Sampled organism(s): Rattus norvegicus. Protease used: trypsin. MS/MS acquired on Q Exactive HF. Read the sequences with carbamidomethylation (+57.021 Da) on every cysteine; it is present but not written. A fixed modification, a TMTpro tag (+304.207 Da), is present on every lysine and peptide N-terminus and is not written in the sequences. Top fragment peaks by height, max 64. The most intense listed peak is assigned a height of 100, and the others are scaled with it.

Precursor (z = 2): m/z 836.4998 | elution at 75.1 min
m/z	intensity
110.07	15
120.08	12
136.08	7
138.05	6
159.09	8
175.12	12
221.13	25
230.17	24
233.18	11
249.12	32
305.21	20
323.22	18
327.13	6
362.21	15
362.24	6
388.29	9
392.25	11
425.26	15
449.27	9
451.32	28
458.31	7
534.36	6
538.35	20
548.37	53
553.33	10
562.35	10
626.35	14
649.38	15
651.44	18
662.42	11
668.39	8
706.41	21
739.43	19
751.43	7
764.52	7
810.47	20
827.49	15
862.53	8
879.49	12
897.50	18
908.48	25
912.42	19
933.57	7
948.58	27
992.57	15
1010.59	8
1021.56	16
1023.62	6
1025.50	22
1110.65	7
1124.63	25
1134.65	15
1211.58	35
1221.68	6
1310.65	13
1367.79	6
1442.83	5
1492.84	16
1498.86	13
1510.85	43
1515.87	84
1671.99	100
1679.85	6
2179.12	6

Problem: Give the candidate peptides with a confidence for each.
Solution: {"SSFLASLNPK": "near certain"}

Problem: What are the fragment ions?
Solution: 120.08: F immonium; 305.21: cleaved tag; 392.25: b1; 451.32: y1; 548.37: y2; 626.35: b3; 662.42: y3; 739.43: b4; 810.47: b5; 827.49: parent-H2O(2+); 862.53: y5; 879.49: b6-H2O; 897.50: b6; 933.57: y6; 992.57: b7-H2O; 1010.59: b7; 1124.63: b8; 1221.68: b9; 1671.99: parent